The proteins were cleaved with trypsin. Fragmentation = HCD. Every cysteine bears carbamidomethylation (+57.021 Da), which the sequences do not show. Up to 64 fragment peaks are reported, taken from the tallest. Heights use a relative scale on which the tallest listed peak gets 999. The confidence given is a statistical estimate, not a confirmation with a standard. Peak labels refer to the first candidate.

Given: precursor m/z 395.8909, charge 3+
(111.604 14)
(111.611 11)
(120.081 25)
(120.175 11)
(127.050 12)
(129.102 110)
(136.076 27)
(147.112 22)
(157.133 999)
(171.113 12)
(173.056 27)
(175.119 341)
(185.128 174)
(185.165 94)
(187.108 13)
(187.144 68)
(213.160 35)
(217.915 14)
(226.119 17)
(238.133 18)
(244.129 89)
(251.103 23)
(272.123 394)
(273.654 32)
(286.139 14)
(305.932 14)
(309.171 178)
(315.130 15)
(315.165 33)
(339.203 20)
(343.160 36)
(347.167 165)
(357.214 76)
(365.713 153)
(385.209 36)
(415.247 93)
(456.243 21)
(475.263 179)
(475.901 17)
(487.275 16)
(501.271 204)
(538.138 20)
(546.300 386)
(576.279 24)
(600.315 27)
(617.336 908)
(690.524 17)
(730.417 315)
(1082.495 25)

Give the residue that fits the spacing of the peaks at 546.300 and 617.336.
Observed difference: 71.036. Matching residue: alanine (A). Residue mass: 71.037.

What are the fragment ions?
* 175.12 = y1
* 347.17 = y3
* 475.26 = y4
* 238.13 = y4++
* 546.30 = y5
* 273.65 = y5++
* 617.34 = y6
* 309.17 = y6++
* 730.42 = y7
* 365.71 = y7++
* 415.25 = y8++
* 501.27 = y10++
* 185.13 = b2
* 456.24 = b5
* 600.32 = y6-NH3
* 157.13 = a2
* 171.11 = int(IG)
* 173.06 = int(GD)
* 185.17 = int(VI-CO)
* 213.16 = int(VI)
* 272.12 = int(GDV)
* 286.14 = int(IGD)
* 385.21 = int(IGDV)

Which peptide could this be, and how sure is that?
{"AIGDVIAAKGDR": "99%"}

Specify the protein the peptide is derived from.
Tetratricopeptide repeat protein 23-like (TTC23L, Q6PF05), residues 239 to 250.